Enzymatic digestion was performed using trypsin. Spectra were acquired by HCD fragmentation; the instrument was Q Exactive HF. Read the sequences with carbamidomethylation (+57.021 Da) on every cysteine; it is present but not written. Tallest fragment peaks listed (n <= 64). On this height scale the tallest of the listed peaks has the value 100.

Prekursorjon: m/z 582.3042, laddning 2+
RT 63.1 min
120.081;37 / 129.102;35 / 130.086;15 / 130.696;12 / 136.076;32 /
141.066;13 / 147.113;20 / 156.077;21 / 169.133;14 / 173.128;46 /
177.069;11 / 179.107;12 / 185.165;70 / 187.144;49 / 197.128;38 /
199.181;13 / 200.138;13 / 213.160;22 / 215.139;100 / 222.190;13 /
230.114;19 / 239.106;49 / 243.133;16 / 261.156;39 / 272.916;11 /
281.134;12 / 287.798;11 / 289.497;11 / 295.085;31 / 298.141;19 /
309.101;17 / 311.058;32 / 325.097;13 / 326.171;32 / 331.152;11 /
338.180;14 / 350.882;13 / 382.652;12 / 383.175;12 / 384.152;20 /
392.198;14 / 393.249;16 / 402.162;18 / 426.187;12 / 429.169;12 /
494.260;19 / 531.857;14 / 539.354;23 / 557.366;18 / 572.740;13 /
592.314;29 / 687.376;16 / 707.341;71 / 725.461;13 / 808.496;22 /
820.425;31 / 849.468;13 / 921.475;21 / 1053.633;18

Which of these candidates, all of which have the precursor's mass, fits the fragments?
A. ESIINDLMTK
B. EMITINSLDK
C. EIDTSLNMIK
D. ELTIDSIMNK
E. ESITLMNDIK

ELTIDSIMNK, listed as D. Matched b and y ions stand at 1 for A, 1 for B, 3 for C, 8 for D and 1 for E.

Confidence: secure, 99%
Identified fragments:
147.113	y_1 +K
261.156	y_2 +N
392.198	y_3 +M
592.314	y_5 +SI
707.341	y_6 +D
820.425	y_7 +I
921.475	y_8 +T
243.133	b_2 +EL
129.102	y_1-H2O
130.086	y_1-NH3
326.171	b_3-H2O
215.139	a_2